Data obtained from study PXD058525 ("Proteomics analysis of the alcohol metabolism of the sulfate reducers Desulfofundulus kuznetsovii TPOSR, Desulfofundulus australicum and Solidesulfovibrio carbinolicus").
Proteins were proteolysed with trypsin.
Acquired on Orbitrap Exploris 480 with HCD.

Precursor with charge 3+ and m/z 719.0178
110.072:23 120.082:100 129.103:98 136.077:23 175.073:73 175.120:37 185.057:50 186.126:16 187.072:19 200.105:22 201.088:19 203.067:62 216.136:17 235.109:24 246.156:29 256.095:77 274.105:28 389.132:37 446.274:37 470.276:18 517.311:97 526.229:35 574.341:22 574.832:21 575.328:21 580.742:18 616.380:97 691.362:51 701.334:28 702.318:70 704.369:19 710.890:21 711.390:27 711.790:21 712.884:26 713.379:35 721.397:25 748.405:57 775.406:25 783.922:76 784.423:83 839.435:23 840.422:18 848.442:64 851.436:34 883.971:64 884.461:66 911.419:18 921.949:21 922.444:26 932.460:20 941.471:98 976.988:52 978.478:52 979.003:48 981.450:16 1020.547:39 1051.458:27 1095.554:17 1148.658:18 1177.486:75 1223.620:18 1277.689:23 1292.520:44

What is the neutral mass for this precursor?
The m/z less the proton mass (1.00728), all multiplied by 3, is 2154.032 Da.

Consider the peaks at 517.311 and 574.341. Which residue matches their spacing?
The gap amounts to 57.030; the matching residue is glycine (G) at residue mass 57.021.

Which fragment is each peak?
120.08 Imm-F; 129.10 y1-H2O+; 175.07 a2+; 185.06 b2-H2O+; 186.13 int KG; 187.07 int AD; 201.09 int AE; 203.07 b2+; 256.10 b3-H2O+; 274.11 b3+; 389.13 b4+; 517.31 y4+; 574.34 y5+; 574.83 y10++; 704.37 y6-NH3+; 712.88 y12++; 721.40 y6+; 748.41 y13++; 775.41 y14-NH3++; 783.92 y14++; 784.42 y14++ isotope; 839.44 y15-H2O++; 848.44 y15++; 883.97 y16++; 932.46 y17-H2O++; 941.47 y17++; 976.99 y18++; 1020.55 y9+; 1148.66 y10+; 1277.69 y11+

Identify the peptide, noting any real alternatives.
DSADAEAAFEKGIEFGKQNK
Certainty: 0.99

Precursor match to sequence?
Calc. m/z 719.0149, error +4.0 ppm.

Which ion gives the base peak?
The ion at m/z 120.082 is Imm-F, corresponding to the immonium ion of phenylalanine.